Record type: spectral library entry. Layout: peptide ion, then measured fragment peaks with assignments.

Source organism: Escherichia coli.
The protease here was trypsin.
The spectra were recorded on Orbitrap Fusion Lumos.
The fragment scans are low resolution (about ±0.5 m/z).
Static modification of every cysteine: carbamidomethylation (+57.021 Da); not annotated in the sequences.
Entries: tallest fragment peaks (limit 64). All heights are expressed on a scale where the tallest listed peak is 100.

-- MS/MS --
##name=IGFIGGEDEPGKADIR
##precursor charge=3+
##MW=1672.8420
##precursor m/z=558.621
mz	relative abundance	Annotation
143.13	17	a2
147.09	17
155.04	16
157.12	19	y1-H2O
158.10	16
171.05	27	b2
173.07	67
175.13	75	y1
177.11	16
183.14	89
185.16	16
186.13	17
187.08	22
199.16	38
201.11	77
211.04	19
215.18	15
221.12	15
226.12	16
227.15	16
228.11	38
229.06	20
233.20	15
244.07	22
245.10	15
272.08	22
282.17	16
288.20	95	y2
289.22	18
299.16	21
302.10	20
314.15	17
315.18	15
318.17	17	b3
326.08	16
333.18	14
338.09	15
341.10	16
345.16	19
359.20	15
373.22	56
374.16	20
387.23	20
399.84	18
400.29	17
410.24	16
430.23	49
474.31	20	y4
488.28	34	b5
537.22	16	b11 2+
541.25	29
601.31	37
622.31	22	y12 2+
688.31	100
689.36	32
756.30	52	y7
757.34	20	y7 isotope
798.42	20
799.40	38
816.43	74
817.37	34
915.50	47
916.42	27
1016.55	23
Confidence in the match: high, 99%

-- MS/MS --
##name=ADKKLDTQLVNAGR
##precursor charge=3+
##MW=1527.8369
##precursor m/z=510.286
mz	relative abundance	Annotation
129.21	39
130.08	22
136.07	25
141.09	15
147.08	15
158.09	19	y1-NH3 or b3 2+
159.12	21	a2
175.14	46	y1
181.12	27
185.16	14
186.10	45
195.15	15
204.13	13
209.10	93	y4 2+
212.16	13
214.16	14	y2-H2O
215.20	12
229.15	13
230.16	15
232.14	14	y2
242.11	20
248.10	20
257.13	12
266.13	32
272.16	19
274.17	15
275.18	15
285.10	16
286.17	14
292.02	25
293.01	13
303.18	21	y3
313.09	12
322.69	31
323.21	19
323.61	16
327.10	14
331.20	14
336.14	14
349.21	14
351.18	31
370.12	14
371.13	12
379.17	43	y7 2+
383.11	13
395.28	26
397.10	13
400.12	40
417.24	95	y4
418.25	27	y4 isotope
428.21	16
433.27	17
487.24	19	y9 2+
516.27	100	y5
517.28	25	y5 isotope
600.36	14
629.35	55	y6
630.33	20	y6 isotope
631.29	13
700.36	25
743.34	16
792.33	16
844.36	13
983.43	29
Confidence in the match: high, 99%

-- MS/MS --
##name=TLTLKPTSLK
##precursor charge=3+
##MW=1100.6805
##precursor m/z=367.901
mz	relative abundance	Annotation
110.05	24
112.04	7
120.05	26
128.05	8
129.06	76	y1-H2O
130.13	31
136.08	10
141.06	11
142.15	11
143.12	18
147.10	24	y1
155.07	7
156.07	8
158.12	8
167.17	11
169.06	17
171.06	8
173.15	6
175.11	22
176.09	6
181.11	9
183.07	8
185.08	7
187.20	100	a2
188.15	9
195.15	21
197.16	14	b2-H2O
198.13	7
199.12	9
204.14	9
209.11	7
212.15	21
213.17	8
215.06	21	b2
216.15	7
225.06	8
226.13	12
232.14	7
234.18	6
237.13	6
242.06	10
251.11	6
254.11	7
260.22	8	y2
268.15	18
269.14	9
286.24	12
303.24	12
327.25	7
340.21	8
347.18	13	y3
350.16	9
371.16	10
381.23	7
393.14	8
394.23	6
399.17	7
416.28	13
448.28	8	y4
491.22	8
545.25	21	y5
546.21	7	y5 isotope
596.33	7
635.33	7
Confidence in the match: high, 99%

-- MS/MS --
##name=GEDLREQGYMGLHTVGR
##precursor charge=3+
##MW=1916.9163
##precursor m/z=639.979
mz	relative abundance	Annotation
158.13	9	y1-NH3
159.07	30	a2
173.09	17
175.07	32	y1
185.16	28
187.14	24	b2
201.12	14
215.10	15	y2-NH3
232.14	17	y2
239.13	17
251.13	13
267.25	9
276.21	36
285.24	55	y5 2+
302.15	15	b3
308.16	11
314.17	15	y3-NH3
331.24	23	y3
353.16	9
370.26	13	y7 2+
372.06	10
377.09	9
397.24	9	b4-H2O
409.21	11
414.29	11	y4-H2O
415.16	10
432.27	100	y4
433.23	21	y4 isotope
434.47	9
442.26	14
511.31	9
543.37	11
551.18	12
552.19	11
569.28	78	y5
570.27	18	y5 isotope
584.16	9
622.29	11
682.33	13	y6 or b6-H2O
683.29	12
719.26	13
722.35	10	y7-NH3
739.41	58	y7
740.43	18	y7 isotope
857.32	13
870.45	23	y8
871.48	14	y8 isotope
885.37	37	b8
885.44	18
886.34	15
935.50	10
1017.43	18
1020.47	49
1021.43	26
1048.52	32	b9
1049.40	11	b9 isotope
1078.61	15
1151.45	13
1236.47	50	b11
1321.52	35
1322.33	10
1322.68	13
1349.54	11	b12
1616.72	13	y14
Confidence in the match: high, 99%

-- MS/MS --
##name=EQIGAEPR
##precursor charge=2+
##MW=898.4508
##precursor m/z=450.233
mz	relative abundance	Annotation
101.18	7
102.06	19	a1
110.13	9
112.12	8
127.06	8
128.08	26
129.06	55
130.08	15
136.11	18
143.10	5
147.08	20
155.01	8
156.02	8
157.08	5
158.04	8	y1-NH3
159.05	5
171.07	7
172.08	7
173.12	15
175.12	35	y1
187.06	6
195.06	7
197.05	6
201.15	6
212.16	16
223.11	13
225.09	5
226.13	5
230.07	6	a2
234.18	10
240.12	40	b2-H2O
242.16	5
255.18	35
256.19	5
258.06	15	b2
272.18	71	y2
273.16	8
284.04	6
290.05	5
308.15	7
331.09	6
335.18	7
336.03	7
353.11	6	b3-H2O
361.20	25
366.13	6
369.14	6
397.20	5
401.18	7	y3
414.22	5
472.19	12	y4
478.19	7
484.17	11
485.28	5
500.13	16
501.23	14
529.23	100	y5
565.17	6
604.27	12
642.35	39	y6
643.27	10	y6 isotope
664.18	6
753.25	5
821.32	6
Confidence in the match: high, 99%